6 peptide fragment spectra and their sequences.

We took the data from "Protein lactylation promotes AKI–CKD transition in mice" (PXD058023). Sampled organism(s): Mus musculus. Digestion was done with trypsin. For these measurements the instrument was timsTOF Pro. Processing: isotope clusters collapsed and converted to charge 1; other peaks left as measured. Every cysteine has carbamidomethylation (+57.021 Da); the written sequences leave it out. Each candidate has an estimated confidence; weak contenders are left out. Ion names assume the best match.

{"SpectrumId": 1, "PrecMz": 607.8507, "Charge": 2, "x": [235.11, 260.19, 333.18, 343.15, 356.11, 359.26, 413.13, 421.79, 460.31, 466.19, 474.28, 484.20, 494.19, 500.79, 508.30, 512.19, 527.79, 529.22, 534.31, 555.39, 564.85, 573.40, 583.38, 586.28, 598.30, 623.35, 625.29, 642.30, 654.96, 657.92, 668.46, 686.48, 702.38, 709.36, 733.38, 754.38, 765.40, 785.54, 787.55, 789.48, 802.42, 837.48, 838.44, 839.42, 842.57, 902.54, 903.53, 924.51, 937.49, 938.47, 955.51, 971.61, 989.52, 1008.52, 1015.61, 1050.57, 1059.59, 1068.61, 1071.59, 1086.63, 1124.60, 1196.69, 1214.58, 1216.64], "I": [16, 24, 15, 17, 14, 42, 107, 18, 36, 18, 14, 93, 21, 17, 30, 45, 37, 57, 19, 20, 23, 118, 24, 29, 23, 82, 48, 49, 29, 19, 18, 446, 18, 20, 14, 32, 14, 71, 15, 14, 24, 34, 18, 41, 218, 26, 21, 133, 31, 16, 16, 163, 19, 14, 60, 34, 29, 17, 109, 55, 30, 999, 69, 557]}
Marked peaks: {"y2": 260.19, "b3-NH3": 356.11, "y3": 359.26, "b4-NH3": 413.13, "y7++": 421.79, "b5-NH3": 512.19, "b5": 529.22, "y4-H2O": 555.39, "y4": 573.40, "b6-NH3": 625.29, "b6": 642.30, "y5": 686.48, "y6": 785.54, "b7-H2O": 838.44, "b7-NH3": 839.42, "y7": 842.57, "b8-H2O": 937.49, "b8-NH3": 938.47, "b8": 955.51, "y8": 971.61, "b9-H2O": 1050.57, "y9": 1086.63}
Ranking: {"QDEGVLK(hib)VIK": "90%"}
Monoisotopic mass: 1213.6918 Da; Protein: Peptidyl-prolyl cis-trans isomerase FKBP4 (Fkbp4, P30416); Protein's organism: Mus musculus

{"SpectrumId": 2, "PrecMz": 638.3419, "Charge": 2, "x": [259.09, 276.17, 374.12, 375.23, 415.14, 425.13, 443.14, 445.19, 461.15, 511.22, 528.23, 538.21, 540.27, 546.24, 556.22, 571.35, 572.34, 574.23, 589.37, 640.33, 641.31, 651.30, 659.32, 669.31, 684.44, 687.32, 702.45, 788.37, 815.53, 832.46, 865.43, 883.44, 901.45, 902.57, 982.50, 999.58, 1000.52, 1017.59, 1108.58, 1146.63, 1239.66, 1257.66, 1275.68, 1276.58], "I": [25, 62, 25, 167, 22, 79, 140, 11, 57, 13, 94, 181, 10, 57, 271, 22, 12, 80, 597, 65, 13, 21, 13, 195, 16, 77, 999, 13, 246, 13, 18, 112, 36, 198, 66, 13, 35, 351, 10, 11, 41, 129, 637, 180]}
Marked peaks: {"b2": 259.09, "y2": 276.17, "b3": 374.12, "y3": 375.23, "b4-H2O": 443.14, "int(EDSI)": 445.19, "b4": 461.15, "a5": 546.24, "b5-H2O": 556.22, "y4-H2O": 571.35, "y4-NH3": 572.34, "b5": 574.23, "y4": 589.37, "a6": 659.32, "b6-H2O": 669.31, "y5-H2O": 684.44, "b6": 687.32, "y5": 702.45, "y6": 815.53, "b7-H2O": 883.44, "b7": 901.45, "y7": 902.57, "b8-H2O": 982.50, "y8-H2O": 999.58, "b8": 1000.52, "y8": 1017.59, "y9": 1146.63, "precursor": 1275.68}
Ranking: {"EEDSIIK(hib)VTR": "90%"}
Monoisotopic mass: 1274.6718 Da

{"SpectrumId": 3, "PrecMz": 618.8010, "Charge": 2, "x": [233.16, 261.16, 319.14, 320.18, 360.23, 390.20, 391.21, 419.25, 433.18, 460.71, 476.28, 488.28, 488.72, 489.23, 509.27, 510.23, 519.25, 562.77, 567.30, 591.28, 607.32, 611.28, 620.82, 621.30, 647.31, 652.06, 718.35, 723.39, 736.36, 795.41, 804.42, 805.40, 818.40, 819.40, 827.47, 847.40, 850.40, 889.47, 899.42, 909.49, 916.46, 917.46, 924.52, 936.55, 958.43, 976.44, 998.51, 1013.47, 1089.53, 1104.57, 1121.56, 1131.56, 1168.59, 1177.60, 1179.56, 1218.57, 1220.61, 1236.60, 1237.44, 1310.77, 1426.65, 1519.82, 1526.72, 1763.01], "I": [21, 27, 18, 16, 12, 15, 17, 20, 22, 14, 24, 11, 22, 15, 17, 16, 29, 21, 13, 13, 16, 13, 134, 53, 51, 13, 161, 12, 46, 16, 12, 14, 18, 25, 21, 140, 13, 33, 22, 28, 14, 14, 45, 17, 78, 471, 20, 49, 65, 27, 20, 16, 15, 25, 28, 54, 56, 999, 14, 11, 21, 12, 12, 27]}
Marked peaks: {"a2": 233.16, "b2": 261.16, "y2": 319.14, "b3": 390.20, "y3": 433.18, "y7++": 488.72, "b4": 519.25, "y4": 647.31, "y5": 718.35, "b6": 804.42, "y6": 847.40, "y7-H2O": 958.43, "y7": 976.44, "y8": 1089.53, "precursor": 1236.60}
Ranking: {"FLEEAK(hib)NHY": "90%"}
Monoisotopic mass: 1235.5823 Da

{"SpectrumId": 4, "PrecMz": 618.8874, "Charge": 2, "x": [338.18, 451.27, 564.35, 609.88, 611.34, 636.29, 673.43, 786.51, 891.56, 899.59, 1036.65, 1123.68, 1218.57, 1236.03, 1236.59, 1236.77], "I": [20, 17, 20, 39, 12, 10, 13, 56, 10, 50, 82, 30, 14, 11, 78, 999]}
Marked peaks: {"b3": 338.18, "b4": 451.27, "b5": 564.35, "precursor-H2O++": 609.88, "y6": 786.51, "b7": 891.56, "y7": 899.59, "y8": 1036.65, "y9": 1123.68, "precursor": 1236.77}
Ranking: {"LSHLIK(hib)LAQK": "85%", "something else": "15%"}
Monoisotopic mass: 1235.7602 Da; Protein: Vitamin D-binding protein (Gc, P21614); Protein's organism: Mus musculus

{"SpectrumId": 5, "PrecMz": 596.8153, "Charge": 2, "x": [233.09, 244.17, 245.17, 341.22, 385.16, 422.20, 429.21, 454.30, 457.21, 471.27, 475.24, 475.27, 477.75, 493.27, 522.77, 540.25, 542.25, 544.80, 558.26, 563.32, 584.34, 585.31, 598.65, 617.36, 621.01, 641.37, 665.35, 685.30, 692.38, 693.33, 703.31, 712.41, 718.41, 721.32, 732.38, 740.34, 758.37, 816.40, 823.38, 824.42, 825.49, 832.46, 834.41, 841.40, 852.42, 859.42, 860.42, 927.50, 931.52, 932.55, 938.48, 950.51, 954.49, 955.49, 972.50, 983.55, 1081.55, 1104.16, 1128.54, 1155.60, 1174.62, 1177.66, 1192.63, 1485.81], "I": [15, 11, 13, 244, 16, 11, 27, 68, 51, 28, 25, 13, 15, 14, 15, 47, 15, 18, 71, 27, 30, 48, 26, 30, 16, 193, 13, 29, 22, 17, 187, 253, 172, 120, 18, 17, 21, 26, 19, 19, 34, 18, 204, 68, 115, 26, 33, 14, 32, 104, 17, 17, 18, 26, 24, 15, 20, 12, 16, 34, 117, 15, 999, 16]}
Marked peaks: {"a2": 233.09, "y2": 244.17, "y3": 341.22, "y4": 454.30, "b3-H2O": 457.21, "b7++": 475.24, "b4-H2O": 558.26, "y5": 617.36, "y6": 718.41, "b5-H2O": 721.32, "b6-H2O": 834.41, "b6": 852.42, "y7": 932.55, "precursor": 1192.63}
Ranking: {"EMK(hib)TYIPPK": "90%"}
Monoisotopic mass: 1191.6209 Da; Protein: High mobility group protein B1 (Hmgb1, P63158); Protein's organism: Mus musculus

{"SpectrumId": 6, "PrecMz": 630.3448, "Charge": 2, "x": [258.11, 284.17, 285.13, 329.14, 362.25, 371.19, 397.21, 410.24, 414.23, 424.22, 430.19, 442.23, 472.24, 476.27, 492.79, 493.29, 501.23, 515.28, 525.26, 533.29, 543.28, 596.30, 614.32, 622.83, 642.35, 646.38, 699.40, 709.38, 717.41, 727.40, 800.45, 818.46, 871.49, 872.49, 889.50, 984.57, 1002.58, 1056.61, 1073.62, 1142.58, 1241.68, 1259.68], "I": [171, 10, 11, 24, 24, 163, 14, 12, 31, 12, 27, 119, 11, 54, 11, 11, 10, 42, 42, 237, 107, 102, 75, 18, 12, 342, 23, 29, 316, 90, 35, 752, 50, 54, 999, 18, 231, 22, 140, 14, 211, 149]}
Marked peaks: {"b3": 258.11, "b4": 371.19, "a5": 414.23, "b5-H2O": 424.22, "b5": 442.23, "y3": 476.27, "y9-H2O++": 492.79, "y9-NH3++": 493.29, "y4-H2O": 515.28, "b6-H2O": 525.26, "y4": 533.29, "b6": 543.28, "b7-H2O": 596.30, "b7": 614.32, "y5": 646.38, "y6-H2O": 699.40, "b8-H2O": 709.38, "y6": 717.41, "b8": 727.40, "y7-H2O": 800.45, "y7": 818.46, "y8-H2O": 871.49, "y8-H2O isotope": 872.49, "y8": 889.50, "y9-H2O": 984.57, "y9": 1002.58, "y10": 1073.62, "precursor": 1259.68}
Ranking: {"DAALATALGDK(hib)K": "90%"}
Monoisotopic mass: 1258.6769 Da; Protein: Lamin-B1 (Lmnb1, P14733); Protein's organism: Mus musculus